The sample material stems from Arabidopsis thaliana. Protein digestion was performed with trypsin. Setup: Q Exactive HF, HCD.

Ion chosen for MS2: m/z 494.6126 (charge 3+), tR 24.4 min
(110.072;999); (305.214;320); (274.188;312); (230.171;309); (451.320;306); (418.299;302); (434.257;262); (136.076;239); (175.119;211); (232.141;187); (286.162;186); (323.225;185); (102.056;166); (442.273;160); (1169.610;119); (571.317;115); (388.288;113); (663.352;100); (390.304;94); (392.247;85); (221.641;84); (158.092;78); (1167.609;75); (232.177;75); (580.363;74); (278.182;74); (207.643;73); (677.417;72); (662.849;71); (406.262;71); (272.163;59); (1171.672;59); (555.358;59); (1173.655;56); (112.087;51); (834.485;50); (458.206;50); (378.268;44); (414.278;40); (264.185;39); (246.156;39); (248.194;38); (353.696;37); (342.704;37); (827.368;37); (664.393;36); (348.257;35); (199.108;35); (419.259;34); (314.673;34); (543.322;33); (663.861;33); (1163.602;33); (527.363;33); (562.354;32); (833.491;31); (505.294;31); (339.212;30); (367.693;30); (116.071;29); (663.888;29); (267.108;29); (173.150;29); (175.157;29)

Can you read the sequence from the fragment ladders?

The 3+ precursor ion, m/z 494.6126, has neutral mass 1480.816 Da.

The y ions, taken from the C-terminus, build up from water plus a proton (19.018):
y1 451.320: +432.302 = K(+304.21)
y2 580.363: +129.043 = E
y3 677.417: +97.054 = P
Subtracting the last y ion from MH+: 804.41 = an open gap

Starting from a proton (1.007), the b series reads from the N-terminus:
b1 442.273: +441.266 = H with the terminal +304.21
b2 571.317: +129.044 = E

Between the cleavages of b 571.317 and y 677.417, by the precursor mass: 234.10 = a gap that fits A + Y, or F + S, or H + P (order open)

Partial sequence: (tmtpro)-HE[gap 234.10]PEK(tmtpro).

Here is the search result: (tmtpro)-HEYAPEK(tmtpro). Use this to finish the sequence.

Gap 234.10 -> YA (234.100)
Calculated mass 1480.817 Da; observed 1480.816 Da.

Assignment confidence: 0.90
Ion assignments: 451.320: y1, 580.363: y2, 677.417: y3, 339.212: y3++, 442.273: b1, 221.641: b1++, 571.317: b2, 286.162: b2++, 367.693: b3++, 562.354: y2-H2O, 414.278: a1, 543.322: a2, 102.056: Imm-E, 110.072: Imm-H, 136.076: Imm-Y, 305.214: tag ion